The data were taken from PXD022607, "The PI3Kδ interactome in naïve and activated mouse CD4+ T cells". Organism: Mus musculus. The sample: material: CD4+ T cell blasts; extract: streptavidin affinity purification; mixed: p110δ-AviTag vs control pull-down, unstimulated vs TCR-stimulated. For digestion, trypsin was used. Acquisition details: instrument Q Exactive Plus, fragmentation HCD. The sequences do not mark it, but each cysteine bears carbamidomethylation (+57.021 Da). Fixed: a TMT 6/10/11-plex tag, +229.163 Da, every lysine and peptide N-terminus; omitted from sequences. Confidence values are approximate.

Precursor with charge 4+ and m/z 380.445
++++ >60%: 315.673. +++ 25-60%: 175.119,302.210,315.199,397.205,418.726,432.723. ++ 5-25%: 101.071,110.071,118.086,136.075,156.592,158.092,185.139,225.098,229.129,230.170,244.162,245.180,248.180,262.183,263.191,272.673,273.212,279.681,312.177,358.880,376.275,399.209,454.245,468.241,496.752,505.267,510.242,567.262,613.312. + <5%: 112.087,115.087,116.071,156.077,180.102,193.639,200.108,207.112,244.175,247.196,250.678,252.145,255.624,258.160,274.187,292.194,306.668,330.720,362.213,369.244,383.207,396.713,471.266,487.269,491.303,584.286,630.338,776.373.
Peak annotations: 175.119 = y1, 312.177 = y2, 156.592 = y2(2+), 399.209 = y3, 200.108 = y3(2+), 584.286 = y5, 193.639 = b1(2+), 258.160 = b2(2+), 630.338 = b3, 315.673 = b3(2+), 397.205 = b4(2+), 432.723 = b5(2+), 468.241 = b6(2+), 496.752 = b7(2+), 158.092 = y1-NH3, 510.242 = y4-NH3, 255.624 = y4-NH3(2+), 613.312 = b3-NH3, 306.668 = b3-H2O(2+), 776.373 = b4-NH3, 225.098 = internal SH, 101.071 = Imm-Q, 110.071 = Imm-H, 112.087 = Imm-R-NH3, 136.075 = Imm-Y, 230.170 = cleaved tag
Leading candidate: REDYAAGQSHR, 0.99
PTMs: only the fixed ones
Formula: C60[13C]4H100N21[15N]O21
Calculated mass: 1517.7538 Da
Share of listed intensity explained: 54%
Cleavages seen: 10 of 10
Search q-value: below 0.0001
Protein: E3 ubiquitin-protein ligase RBBP6 (Rbbp6, P97868)
Taxon: Mus musculus
Observed mass: 1517.751 Da
Stretches of unproven order: none